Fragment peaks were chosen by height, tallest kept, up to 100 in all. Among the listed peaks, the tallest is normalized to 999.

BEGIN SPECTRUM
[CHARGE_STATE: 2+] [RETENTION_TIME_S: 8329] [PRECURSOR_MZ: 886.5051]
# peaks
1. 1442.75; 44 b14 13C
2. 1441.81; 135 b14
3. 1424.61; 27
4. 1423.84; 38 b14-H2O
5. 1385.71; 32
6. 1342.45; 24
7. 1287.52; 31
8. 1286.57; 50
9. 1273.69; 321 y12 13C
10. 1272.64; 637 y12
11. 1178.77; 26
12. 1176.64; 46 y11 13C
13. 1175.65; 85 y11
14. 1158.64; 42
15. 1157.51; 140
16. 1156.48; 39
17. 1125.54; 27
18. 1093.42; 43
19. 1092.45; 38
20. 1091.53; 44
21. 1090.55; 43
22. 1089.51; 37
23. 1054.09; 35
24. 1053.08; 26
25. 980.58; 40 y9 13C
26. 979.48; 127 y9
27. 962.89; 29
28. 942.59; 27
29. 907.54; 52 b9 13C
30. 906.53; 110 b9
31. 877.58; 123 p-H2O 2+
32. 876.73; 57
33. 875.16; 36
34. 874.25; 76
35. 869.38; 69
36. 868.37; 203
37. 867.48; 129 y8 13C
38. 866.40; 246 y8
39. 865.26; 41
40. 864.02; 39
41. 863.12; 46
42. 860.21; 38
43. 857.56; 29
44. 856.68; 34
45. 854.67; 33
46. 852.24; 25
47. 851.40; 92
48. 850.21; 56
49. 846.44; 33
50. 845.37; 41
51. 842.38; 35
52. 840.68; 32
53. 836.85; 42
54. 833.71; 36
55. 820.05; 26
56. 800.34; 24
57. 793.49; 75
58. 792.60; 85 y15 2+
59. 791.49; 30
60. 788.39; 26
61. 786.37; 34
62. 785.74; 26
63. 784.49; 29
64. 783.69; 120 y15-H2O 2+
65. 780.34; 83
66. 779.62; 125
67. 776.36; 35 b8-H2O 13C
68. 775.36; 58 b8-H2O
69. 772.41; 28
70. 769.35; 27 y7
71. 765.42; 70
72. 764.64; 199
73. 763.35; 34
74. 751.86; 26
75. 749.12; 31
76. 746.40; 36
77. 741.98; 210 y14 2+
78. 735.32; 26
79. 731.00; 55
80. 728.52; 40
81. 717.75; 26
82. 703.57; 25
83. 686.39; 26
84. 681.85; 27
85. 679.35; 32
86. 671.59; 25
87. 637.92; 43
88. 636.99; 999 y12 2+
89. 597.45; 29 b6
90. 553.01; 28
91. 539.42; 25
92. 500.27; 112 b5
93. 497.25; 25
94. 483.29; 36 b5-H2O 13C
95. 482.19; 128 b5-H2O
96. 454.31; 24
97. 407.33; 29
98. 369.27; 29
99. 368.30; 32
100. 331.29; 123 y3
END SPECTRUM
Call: MGTPLPPVLPPELVPSK (prob. 0.99)
Theoretical neutral mass: 1770.9954 Da | Precursor error: +0.2 ppm | Matched intensity: 56% | Bonds covered: 8 of 16 | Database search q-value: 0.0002 | Observed mass: 1770.996 Da

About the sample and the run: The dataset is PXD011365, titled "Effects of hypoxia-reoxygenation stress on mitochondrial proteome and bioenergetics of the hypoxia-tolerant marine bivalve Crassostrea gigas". The material is from Magallana gigas. Sample details: material: gill mitochondria; extract: phosphoprotein-enriched mitochondrial proteins. Protease: trypsin. Fragmentation type: CID. Fragment masses are of low resolution, good to about 0.5 m/z.